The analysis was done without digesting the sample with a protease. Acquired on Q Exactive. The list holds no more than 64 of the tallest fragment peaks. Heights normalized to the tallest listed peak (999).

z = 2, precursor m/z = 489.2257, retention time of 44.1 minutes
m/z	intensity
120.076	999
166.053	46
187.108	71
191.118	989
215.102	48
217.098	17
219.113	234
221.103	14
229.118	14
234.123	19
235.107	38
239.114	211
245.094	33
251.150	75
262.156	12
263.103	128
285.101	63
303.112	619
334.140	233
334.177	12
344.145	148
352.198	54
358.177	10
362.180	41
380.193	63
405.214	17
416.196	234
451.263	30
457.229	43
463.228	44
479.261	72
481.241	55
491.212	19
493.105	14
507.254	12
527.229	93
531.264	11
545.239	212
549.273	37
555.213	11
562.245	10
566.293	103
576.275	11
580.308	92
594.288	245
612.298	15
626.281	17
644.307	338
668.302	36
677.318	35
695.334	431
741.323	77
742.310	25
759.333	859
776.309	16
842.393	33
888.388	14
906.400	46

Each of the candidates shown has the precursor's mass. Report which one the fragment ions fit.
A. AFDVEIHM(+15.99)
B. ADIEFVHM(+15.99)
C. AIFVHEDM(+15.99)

A

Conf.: 99%
Peak identities:
m/z 166.05: y1+
m/z 187.11: int(DV-CO)
m/z 191.12: a2+
m/z 215.10: int(DV)
m/z 219.11: b2+
m/z 229.12: int(VE)
m/z 235.11: int(FD-CO)
m/z 239.11: y2-CH4SO+
m/z 251.15: int(IH)
m/z 263.10: int(FD)
m/z 285.10: y2-H2O+
m/z 303.11: y2+
m/z 334.14: b3+
m/z 344.15: int(DVE)
m/z 352.20: y3-CH4SO+
m/z 362.18: int(EIH-H2O)
m/z 380.19: int(EIH)
m/z 416.20: y3+
m/z 457.23: int(DVEI)
m/z 479.26: int(VEIH)
m/z 481.24: y4-CH4SO+
m/z 491.21: int(FDVE)
m/z 527.23: y4-H2O+
m/z 545.24: y4+
m/z 562.25: b5+
m/z 580.31: y5-CH4SO+
m/z 644.31: y5+
m/z 695.33: y6-CH4SO+
m/z 741.32: y6-H2O+
m/z 759.33: y6+
m/z 888.39: y7-H2O+
m/z 906.40: y7+